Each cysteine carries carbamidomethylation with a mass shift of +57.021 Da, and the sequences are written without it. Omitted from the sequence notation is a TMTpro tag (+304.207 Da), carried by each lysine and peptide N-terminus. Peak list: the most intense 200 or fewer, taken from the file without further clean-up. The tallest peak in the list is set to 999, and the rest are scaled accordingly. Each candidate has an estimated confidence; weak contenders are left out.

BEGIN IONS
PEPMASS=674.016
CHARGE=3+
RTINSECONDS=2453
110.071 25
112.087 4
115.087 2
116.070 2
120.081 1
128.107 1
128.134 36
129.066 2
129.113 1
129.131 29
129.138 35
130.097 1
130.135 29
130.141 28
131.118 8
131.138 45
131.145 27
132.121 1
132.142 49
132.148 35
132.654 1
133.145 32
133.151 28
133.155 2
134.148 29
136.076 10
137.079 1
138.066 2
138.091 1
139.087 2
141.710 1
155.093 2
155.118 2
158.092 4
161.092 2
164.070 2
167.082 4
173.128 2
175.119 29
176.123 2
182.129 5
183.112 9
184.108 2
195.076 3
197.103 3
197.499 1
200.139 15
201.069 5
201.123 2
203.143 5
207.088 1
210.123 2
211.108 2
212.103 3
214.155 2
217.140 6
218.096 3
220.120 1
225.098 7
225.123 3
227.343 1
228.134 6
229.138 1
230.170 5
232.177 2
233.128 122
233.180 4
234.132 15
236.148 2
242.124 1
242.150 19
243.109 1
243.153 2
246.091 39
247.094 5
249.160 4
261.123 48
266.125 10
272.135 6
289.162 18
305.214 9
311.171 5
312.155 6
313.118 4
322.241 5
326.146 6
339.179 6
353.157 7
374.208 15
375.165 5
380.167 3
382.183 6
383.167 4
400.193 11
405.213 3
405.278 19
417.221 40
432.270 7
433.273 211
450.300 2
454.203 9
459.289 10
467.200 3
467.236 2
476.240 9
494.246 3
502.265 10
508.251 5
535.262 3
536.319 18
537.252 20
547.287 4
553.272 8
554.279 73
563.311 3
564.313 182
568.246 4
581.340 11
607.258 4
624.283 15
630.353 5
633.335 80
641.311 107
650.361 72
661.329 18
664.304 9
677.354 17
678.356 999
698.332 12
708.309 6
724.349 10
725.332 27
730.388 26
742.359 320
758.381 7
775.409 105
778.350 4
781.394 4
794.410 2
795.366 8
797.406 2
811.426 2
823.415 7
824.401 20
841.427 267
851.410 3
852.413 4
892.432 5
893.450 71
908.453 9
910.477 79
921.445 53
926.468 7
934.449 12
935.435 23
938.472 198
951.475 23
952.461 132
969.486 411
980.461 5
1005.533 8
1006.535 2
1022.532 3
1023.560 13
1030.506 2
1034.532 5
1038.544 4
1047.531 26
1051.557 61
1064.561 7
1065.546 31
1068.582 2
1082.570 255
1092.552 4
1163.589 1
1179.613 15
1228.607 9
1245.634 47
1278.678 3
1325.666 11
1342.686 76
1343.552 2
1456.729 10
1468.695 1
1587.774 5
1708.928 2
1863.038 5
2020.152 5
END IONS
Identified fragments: {"678.356": "b3", "969.486": "y8", "742.359": "y6", "841.427": "y7", "1082.570": "y9", "433.273": "b1", "938.472": "b5", "564.313": "b2", "952.461": "y8-NH3", "233.128": "int. PY-CO", "641.311": "y5", "775.409": "b4", "910.477": "a5", "1342.686": "y11", "554.279": "y4", "650.361": "a3", "1051.557": "b6", "921.445": "b5-NH3", "132.142": "reporter ion", "261.123": "int. PY", "1245.634": "y10", "131.138": "reporter ion", "417.221": "y3", "246.091": "int. MN", "128.134": "reporter ion", "132.148": "reporter ion", "129.138": "reporter ion", "133.145": "reporter ion", "1065.546": "y9-NH3", "129.131": "reporter ion", "175.119": "y1", "134.148": "reporter ion", "130.135": "reporter ion", "130.141": "reporter ion", "133.151": "reporter ion", "131.145": "reporter ion", "725.332": "y6-NH3", "110.071": "imm H", "951.475": "y8-H2O", "824.401": "y7-NH3", "537.252": "y4-NH3", "242.150": "int. IQ", "405.278": "a1", "661.329": "b3-NH3", "536.319": "a2", "289.162": "y2", "374.208": "int. PYI", "624.283": "y5-NH3", "234.132": "int. PY-CO M+1", "200.139": "int. QV-CO", "1179.613": "b7", "1023.560": "a6", "400.193": "y3-NH3", "1325.666": "y11-NH3", "1456.729": "y12", "136.076": "imm Y", "502.265": "int. PYIQ", "266.125": "int. HQ", "724.349": "y6-H2O", "476.240": "y8-H2O 2+", "305.214": "whole tag", "183.112": "int. VT-H2O", "454.203": "int. TSHQ", "1228.607": "y10-NH3", "225.098": "int. SH", "758.381": "b4-NH3", "353.157": "int. SHQ", "823.415": "y7-H2O", "1064.561": "y9-H2O", "272.135": "y2-NH3", "228.134": "int. QV", "312.155": "y5-H2O 2+", "326.146": "int. TSH", "1587.774": "y13", "1034.532": "b6-NH3", "375.165": "int. NPY", "247.094": "int. MN M+1", "547.287": "b2-NH3", "158.092": "y1-NH3", "112.087": "imm R-NH3", "212.103": "int. NP", "1278.678": "b8", "380.167": "int. HQN", "405.213": "int. YIQ", "218.096": "int. MN-CO", "467.200": "int. SHQN", "197.103": "int. SH-CO", "173.128": "int. VT-CO", "243.153": "int. IQ M+1", "184.108": "int. NP-CO", "201.123": "int. VT", "133.155": "reporter ion", "214.155": "int. IQ-CO", "176.123": "y1 M+1", "243.109": "int. QN", "207.088": "int. SH-H2O", "229.138": "int. QV M+1", "129.113": "imm R", "137.079": "imm Y M+1"}
Candidates, best first: {"QMNPYIQVTSHQNR": 0.99}
Theoretical neutral mass: 2019.0281 Da; Share of listed intensity explained: 90%; Bond coverage: 13 of 13; Protein match: Ubiquitin-like modifier-activating enzyme 1 (Uba1, Q5U300)

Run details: The sample was obtained from Rattus norvegicus. Conditions of this sample: material: hippocampus; time: aged (70 weeks old at start); tmt mix: ethanol gavage and water gavage rats; fraction: 6. Cleaved with trypsin. Tandem mass spectra were obtained on Q Exactive HF.